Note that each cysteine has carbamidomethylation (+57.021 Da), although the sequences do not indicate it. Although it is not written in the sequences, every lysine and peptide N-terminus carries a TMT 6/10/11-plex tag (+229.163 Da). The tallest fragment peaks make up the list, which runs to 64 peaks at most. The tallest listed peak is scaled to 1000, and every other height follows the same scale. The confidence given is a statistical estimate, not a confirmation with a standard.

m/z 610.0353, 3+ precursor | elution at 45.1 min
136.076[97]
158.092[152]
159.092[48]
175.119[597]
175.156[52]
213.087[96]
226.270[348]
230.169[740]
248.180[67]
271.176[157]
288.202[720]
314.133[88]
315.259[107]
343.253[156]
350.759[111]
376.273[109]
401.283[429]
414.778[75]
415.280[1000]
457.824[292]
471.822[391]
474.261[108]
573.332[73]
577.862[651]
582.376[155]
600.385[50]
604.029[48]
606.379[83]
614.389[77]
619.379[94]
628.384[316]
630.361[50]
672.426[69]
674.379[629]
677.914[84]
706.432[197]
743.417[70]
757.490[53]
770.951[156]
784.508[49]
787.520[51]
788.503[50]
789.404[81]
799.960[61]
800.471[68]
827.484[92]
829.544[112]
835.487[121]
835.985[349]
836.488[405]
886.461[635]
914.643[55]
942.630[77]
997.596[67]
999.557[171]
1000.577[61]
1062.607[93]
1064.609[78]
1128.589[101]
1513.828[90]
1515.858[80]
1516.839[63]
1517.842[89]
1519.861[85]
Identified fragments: 158.092 = y(1)-NH3; 175.119 = y(1); 213.087 = internal PD; 230.169 = intact tag; 271.176 = y(2)-NH3; 288.202 = y(2); 314.133 = internal PDT; 315.259 = a(1); 343.253 = b(1); 350.759 = b(2)^2; 415.280 = b(3)^2; 471.822 = b(4)^2; 474.261 = y(4); 573.332 = y(5); 577.862 = b(6)^2; 582.376 = internal KEL-H2O; 600.385 = internal KEL; 604.029 = prec-H2O^3; 619.379 = b(7)-H2O^2; 628.384 = b(7)^2; 674.379 = y(6); 677.914 = b(8)^2; 706.432 = b(9)^2; 743.417 = y(11)^2; 770.951 = b(10)^2; 789.404 = y(7); 827.484 = b(11)^2; 829.544 = b(3); 886.461 = y(8); 914.643 = a(4); 942.630 = b(4); 999.557 = y(9); 1128.589 = y(10)
Hits:
* LKELPDTVGELR (prob. 0.99)
Molecular formula: C76[13C]8H144N18[15N]2O24
Monoisotopic mass: 1827.0871 Da
Mass error: -1.7 ppm
Share of listed intensity explained: 69%
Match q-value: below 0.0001
Measured neutral mass: 1827.084 Da
Order not shown by the fragments: none

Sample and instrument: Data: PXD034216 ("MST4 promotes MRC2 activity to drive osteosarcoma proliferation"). The sample under study is from Homo sapiens. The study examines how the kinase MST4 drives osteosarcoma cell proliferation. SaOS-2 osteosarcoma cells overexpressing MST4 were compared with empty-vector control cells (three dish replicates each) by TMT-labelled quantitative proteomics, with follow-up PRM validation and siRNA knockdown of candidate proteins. Recorded for this sample: strain: SaOS-2; material: osteosarcoma cells; tmt mix: MST4 overexpression and empty vector control, three replicates each. Enzymatic digestion was performed using trypsin. The measurements used Orbitrap Fusion as the mass spectrometer and HCD for fragmentation.